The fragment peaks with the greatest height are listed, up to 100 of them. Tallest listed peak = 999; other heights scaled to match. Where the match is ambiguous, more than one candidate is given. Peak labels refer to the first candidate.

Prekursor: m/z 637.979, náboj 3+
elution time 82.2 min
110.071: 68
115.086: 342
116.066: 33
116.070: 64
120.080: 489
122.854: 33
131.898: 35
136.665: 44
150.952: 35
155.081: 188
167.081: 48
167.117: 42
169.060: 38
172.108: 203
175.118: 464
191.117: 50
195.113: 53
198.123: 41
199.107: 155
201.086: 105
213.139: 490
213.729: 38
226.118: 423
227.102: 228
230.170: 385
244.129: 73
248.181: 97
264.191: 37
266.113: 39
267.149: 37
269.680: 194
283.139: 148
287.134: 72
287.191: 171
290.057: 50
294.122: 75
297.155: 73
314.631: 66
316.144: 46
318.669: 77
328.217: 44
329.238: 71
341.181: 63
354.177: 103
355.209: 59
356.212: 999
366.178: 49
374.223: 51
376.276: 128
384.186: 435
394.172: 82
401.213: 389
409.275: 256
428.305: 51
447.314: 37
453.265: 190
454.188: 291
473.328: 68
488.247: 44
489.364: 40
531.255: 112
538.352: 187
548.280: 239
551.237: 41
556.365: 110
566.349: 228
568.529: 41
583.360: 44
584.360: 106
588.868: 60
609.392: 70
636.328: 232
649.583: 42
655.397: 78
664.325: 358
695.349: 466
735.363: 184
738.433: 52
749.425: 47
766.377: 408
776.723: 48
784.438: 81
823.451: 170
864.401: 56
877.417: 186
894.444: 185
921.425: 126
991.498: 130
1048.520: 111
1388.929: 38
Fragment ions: [(175.12, "y1"), (401.21, "y3"), (548.28, "y4"), (695.35, "y5"), (894.44, "y7"), (991.50, "y8"), (1048.52, "y9"), (287.19, "b1"), (454.19, "b2"), (551.24, "b3"), (664.33, "b4"), (735.36, "b5"), (864.40, "b6"), (921.43, "b7"), (287.13, "y2-NH3"), (384.19, "y3-NH3"), (531.26, "y4-NH3"), (877.42, "y7-NH3"), (356.21, "b2-H3PO4"), (453.27, "b3-H3PO4"), (566.35, "b4-H3PO4"), (823.45, "b7-H3PO4"), (636.33, "a4"), (155.08, "internal GP"), (198.12, "internal PQ-CO"), (199.11, "internal PE-CO"), (201.09, "internal AE"), (226.12, "internal PQ"), (227.10, "internal PE"), (283.14, "internal GPQ"), (297.16, "internal PQA"), (354.18, "internal GPQA"), (366.18, "internal AFF"), (120.08, "immonium F"), (230.17, "cleaved tag")]
Suggested sequence: [TMT6plex]-GS[Phospho]PLAEGPQAFFPER
Confidence: 99%
Alternative assignments: none
PTMs: a TMT 6/10/11-plex tag on the N-terminus and phosphorylation on S2; Elemental formula: C81[13C]4H128N20[15N]O27P; Monoisotopic mass: 1910.9131 Da; Matched intensity: 63%; Backbone bonds with an ion: 12 of 14; Protein: RelA-associated inhibitor (PPP1R13L, Q8WUF5); Location: 186-200; Order not fixed by the main ion series: Q9-A10, P13-E14

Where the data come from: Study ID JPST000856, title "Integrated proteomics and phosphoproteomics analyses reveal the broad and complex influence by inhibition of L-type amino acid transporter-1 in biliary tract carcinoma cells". The analysed material came from Homo sapiens. Sample conditions: strain: KKU-100; material: biliary tract cancer cells; extract: IMAC phosphopeptide enrichment. Digestion of the proteins employed trypsin. Acquired on Q Exactive.